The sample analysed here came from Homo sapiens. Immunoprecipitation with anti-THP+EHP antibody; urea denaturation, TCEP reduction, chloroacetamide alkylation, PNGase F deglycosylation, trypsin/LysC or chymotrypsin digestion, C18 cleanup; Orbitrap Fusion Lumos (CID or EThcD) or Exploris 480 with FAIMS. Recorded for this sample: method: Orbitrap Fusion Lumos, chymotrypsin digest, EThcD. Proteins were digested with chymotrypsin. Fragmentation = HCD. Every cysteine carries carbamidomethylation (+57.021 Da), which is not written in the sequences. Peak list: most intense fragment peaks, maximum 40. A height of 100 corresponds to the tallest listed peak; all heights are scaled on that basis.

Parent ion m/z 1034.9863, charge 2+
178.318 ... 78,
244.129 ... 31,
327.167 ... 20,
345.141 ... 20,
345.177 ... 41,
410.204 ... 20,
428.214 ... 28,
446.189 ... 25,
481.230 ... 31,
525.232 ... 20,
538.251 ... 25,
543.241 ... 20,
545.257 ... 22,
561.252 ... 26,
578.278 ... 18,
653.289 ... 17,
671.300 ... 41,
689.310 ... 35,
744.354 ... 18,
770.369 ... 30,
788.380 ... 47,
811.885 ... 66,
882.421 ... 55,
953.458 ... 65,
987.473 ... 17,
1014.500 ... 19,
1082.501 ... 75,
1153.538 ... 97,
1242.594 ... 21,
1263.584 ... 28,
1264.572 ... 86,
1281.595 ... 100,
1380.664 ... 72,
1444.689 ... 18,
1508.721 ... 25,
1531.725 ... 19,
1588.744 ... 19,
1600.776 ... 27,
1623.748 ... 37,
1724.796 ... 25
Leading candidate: SGVTTDQVQAEAKESGPTTY (confidence 99%)
Modified residues: none; Formula: C86H137N23O36; Theoretical neutral mass: 2067.9597 Da; Precursor mass error: -0.8 ppm; Share of listed intensity explained: 78%; Observed mass: 2067.958 Da; Order not shown by the fragments: S1-V3, K13-E14, P17-Y20
Peaks accounted for: 481.230 = y4, 538.251 = y5, 882.421 = y8, 953.458 = y9, 1082.501 = y10, 1153.538 = y11, 1281.595 = y12, 1380.664 = y13, 1508.721 = y14, 1623.748 = y15, 1724.796 = y16, 244.129 = b3, 345.177 = b4, 561.252 = b6, 689.310 = b7, 788.380 = b8, 987.473 = b10, 1444.689 = b14, 1531.725 = b15, 1588.744 = b16, 1263.584 = y12-H2O, 1264.572 = y12-NH3, 327.167 = b4-H2O, 428.214 = b5-H2O, 543.241 = b6-H2O, 671.300 = b7-H2O, 770.369 = b8-H2O, 345.141 = internal TDQ, 446.189 = internal TTDQ